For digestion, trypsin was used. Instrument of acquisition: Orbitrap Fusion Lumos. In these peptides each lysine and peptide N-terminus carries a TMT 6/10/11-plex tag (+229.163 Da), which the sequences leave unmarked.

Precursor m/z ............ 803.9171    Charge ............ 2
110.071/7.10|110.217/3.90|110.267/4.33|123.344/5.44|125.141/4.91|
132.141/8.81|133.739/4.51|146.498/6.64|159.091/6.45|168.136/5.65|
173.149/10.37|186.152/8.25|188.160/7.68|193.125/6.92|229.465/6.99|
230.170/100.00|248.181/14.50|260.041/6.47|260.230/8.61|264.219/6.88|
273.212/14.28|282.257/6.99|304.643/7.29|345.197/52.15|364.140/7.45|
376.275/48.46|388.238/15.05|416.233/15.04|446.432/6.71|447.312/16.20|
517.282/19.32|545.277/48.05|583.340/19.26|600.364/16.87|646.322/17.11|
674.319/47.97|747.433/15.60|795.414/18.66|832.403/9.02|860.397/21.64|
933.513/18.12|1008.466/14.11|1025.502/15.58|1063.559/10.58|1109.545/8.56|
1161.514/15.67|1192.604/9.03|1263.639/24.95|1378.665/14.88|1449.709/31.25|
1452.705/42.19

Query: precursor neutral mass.
The neutral mass is 1605.820 Da, from (m/z − 1.00728) × 2.

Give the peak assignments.
y1 +K (376.275); y3 +HS (600.364); y4 +F (747.433); y5 +W (933.513); b1 +D (345.197); b2 +A (416.233); b3 +E (545.277); b4 +E (674.319); b5 +W (860.397); y3-NH3 (583.340); a2 (388.238); a3 (517.282); a4 (646.322); a5 (832.403); immonium H (110.071); immonium W (159.091); tag ion (230.170)

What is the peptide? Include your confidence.
DAEEWFHSK
Match confidence: high
Also possible: none